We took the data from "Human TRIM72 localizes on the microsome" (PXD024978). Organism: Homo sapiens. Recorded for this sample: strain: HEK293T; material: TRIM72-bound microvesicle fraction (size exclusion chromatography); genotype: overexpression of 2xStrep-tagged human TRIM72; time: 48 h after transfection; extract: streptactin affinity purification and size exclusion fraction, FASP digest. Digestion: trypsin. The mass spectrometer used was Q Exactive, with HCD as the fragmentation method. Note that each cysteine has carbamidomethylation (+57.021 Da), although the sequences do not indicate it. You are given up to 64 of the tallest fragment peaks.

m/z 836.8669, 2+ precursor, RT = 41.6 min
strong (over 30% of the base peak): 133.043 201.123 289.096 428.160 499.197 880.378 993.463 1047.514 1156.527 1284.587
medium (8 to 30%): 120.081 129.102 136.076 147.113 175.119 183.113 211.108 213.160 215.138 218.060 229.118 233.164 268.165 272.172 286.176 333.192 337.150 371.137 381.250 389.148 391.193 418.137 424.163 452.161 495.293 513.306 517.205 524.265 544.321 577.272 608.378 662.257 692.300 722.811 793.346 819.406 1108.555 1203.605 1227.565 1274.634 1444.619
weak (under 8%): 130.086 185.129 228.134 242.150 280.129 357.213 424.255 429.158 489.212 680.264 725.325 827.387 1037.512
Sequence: EVCGAYLSTDWSER - 0.99
Modified residues: only the fixed ones | Formula: C71H105N19O26S | Mass error: -0.4 ppm | Bonds covered: 11 of 13 | Protein match: TBC1 domain family member 24 (TBC1D24, Q9ULP9) | Taxon: Homo sapiens | Observed mass: 1671.719 Da
Assigned peaks:
- b8, 880.378
- y8, 993.463
- y9, 1156.527
- b4-H2O, 428.160
- internal CGA, 289.096
- imm. C(cam), 133.043
- a2, 201.123
- b5-H2O, 499.197
- y11, 1284.587
- b7, 793.346
- y4, 577.272
- y1, 175.119
- imm. Y, 136.076
- b3-H2O, 371.137
- y12, 1444.619
- y10, 1227.565
- internal CGAY, 452.161
- y3, 391.193
- b2, 229.118
- b5, 517.205
- internal CG, 218.060
- y5, 692.300
- y12 2+, 722.811
- b6-H2O, 662.257
- b2-H2O, 211.108
- b3, 389.148
- a5, 489.212
- b6, 680.264